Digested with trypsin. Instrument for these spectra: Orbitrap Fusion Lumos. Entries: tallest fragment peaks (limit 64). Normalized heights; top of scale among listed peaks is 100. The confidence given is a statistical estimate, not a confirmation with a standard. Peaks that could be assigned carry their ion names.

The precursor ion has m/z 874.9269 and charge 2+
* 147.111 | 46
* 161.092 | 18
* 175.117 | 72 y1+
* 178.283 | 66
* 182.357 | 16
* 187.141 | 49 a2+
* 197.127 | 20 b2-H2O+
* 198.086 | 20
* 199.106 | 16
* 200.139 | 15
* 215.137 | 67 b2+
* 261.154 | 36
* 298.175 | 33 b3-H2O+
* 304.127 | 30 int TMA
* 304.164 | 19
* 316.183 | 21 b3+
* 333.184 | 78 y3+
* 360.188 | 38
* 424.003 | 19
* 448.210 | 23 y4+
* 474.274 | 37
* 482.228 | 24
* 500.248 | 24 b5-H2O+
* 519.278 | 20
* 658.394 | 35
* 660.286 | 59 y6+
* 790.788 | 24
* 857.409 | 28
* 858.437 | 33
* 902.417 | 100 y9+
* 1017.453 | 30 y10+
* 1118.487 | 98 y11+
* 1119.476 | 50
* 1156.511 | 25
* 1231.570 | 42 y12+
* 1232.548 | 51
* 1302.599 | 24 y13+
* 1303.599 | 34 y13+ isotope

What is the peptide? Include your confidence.
1) TLTMAITDGGKPDN(deam)TGR - 0.99